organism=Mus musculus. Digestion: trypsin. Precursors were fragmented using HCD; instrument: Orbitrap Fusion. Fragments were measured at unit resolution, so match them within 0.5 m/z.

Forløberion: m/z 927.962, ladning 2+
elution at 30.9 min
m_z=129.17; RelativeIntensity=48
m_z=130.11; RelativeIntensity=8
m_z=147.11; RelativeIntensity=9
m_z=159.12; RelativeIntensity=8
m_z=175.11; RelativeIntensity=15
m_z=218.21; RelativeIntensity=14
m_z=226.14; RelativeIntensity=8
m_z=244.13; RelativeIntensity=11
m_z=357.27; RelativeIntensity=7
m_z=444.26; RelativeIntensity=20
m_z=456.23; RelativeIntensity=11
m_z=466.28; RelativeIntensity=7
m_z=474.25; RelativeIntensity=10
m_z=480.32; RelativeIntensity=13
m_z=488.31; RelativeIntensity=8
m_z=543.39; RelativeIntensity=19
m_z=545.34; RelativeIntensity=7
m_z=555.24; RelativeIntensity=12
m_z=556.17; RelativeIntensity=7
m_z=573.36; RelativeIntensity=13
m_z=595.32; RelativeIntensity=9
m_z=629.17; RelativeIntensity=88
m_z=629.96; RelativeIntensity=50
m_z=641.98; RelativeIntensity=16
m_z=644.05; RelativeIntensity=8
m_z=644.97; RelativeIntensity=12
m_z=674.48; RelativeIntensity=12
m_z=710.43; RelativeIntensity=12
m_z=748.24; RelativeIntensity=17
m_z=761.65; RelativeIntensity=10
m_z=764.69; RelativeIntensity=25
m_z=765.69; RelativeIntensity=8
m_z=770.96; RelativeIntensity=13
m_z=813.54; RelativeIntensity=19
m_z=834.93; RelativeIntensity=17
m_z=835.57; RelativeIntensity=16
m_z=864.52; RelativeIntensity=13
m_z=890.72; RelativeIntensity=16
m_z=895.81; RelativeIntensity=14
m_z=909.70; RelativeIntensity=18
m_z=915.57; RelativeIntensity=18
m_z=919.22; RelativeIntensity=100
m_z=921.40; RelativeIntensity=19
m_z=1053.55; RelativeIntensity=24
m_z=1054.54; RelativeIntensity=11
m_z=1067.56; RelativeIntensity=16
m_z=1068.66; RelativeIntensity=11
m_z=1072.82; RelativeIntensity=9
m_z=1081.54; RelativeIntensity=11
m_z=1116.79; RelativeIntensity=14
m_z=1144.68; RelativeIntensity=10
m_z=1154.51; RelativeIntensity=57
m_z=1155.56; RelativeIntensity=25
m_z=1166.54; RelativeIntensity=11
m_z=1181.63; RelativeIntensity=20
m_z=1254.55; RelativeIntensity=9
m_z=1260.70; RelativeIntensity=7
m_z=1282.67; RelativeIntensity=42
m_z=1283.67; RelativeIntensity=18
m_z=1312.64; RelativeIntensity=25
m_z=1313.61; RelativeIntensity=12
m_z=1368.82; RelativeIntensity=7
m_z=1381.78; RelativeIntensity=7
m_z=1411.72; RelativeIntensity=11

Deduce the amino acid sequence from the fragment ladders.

The neutral mass calculated from the precursor m/z 927.962 and charge 2+ is 1853.909 Da.

The y ions, taken from the C-terminus, build up from water plus a proton (19.018):
y1 147.11: +128.09 = K/Q
y2 218.21: +71.10 = A
y4 466.28: +248.07 = a mass that would fit F + T, or M(+15.99) + T
y5 595.32: +129.04 = E
y6 710.43: +115.11 = D
y ion 1053.55: +343.12 = a gap, left open
y ion 1181.63: +128.08 = K/Q
y ion 1312.64: +131.01 = M
y ion 1411.72: +99.08 = V
Last y ion to MH+: 443.20 = a gap, left open

b series, reading in from the N-terminus, initial value a proton (1.007):
b ion 444.26: +443.25 = a gap, left open
b ion 543.39: +99.13 = V
b ion 674.48: +131.09 = M
b ion 915.57: +241.09 = a mass that would fit K/Q + L/I
b ion 1260.70: +345.13 = a gap, left open

Given the precursor mass, the b ion at 915.57 and the y ion at 1053.55 break bonds that are 113.20 apart: L/I
Given the precursor mass, the b ion at 915.57 and the y ion at 710.43 break bonds that are 229.92 apart: a mass that would fit D + D, or E + T, or M + V

These singly charged ions give only part of the sequence: [gap 443.25]VM(K/Q)L[gap 229.92]DE[gap 248.07]A(K/Q). L = Leu or Ile.

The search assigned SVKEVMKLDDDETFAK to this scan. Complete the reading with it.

443.25 = SVKE (calculated 443.238)
229.92 = DD (calculated 230.054)
248.07 = TF (calculated 248.116)
Total: 1853.908 Da calculated, 1853.909 Da from the precursor.

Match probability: 0.99
Fragment matches:
919.22: p-H2O++
129.17: y1-H2O
1312.64: y11
1053.55: y9
1181.63: y10
444.26: b4
543.39: b5
915.57: b8
834.93: y14++
218.21: y2
770.96: y13++
573.36: b10++
710.43: y6
674.48: b6
1313.61: y11 M+1
1054.54: y9 M+1
1411.72: y12
595.32: y5
147.11: y1
159.12: a2
466.28: y4
1260.70: b11